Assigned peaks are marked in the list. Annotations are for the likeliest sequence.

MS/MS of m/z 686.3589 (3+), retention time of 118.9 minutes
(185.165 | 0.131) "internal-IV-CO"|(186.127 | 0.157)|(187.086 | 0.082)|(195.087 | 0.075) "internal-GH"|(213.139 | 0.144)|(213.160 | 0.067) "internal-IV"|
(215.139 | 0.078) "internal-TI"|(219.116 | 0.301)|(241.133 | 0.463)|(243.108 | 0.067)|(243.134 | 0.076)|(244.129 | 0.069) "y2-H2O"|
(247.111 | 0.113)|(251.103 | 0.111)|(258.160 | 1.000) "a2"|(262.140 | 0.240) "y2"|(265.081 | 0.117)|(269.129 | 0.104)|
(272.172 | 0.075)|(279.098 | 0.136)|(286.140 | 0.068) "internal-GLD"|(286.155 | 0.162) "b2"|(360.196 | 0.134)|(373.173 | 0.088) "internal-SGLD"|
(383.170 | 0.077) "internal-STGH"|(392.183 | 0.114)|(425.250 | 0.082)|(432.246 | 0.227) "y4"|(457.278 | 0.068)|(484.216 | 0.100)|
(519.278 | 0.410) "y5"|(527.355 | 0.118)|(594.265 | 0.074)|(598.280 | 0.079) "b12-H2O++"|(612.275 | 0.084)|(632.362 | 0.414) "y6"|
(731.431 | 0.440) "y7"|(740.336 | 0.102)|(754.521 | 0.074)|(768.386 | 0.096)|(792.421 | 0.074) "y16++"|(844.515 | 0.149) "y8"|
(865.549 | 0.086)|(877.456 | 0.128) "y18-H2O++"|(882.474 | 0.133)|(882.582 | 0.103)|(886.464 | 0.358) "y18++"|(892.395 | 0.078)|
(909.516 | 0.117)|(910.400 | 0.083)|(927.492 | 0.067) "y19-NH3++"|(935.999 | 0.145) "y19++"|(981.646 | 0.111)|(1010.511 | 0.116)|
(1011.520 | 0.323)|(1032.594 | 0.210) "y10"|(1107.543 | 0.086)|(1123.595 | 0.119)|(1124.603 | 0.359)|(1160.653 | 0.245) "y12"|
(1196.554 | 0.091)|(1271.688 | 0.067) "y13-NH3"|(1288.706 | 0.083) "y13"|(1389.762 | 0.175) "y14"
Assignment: WVSTGHTQGASTIVLSGLDK 0.99
Mods: none
Molecular formula: C90H145N25O30
Calculated mass: 2056.0589 Da
Error: -2.0 ppm
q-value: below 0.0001
Source protein: Multidrug resistance protein MdtA-like C-terminal permuted SH3 domain-containing protein (CT2048, Q8KAV3)
Species: Chlorobaculum tepidum
Further peaks fit a co-eluting peptide: M[Oxidation]VIELYDTTLR/2 at m/z 685.36, with 247.111 -> b2; 360.196 -> b3; 768.386 -> y6; 1010.511 -> y8; 1123.595 -> y9

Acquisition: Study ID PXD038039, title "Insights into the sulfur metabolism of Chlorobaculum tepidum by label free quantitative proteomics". The material is from Chlorobaculum tepidum TLS. Sample details: material: whole cell lysate; time: 40 hours post incubation. Digestion protease: trypsin. Frag. method: HCD.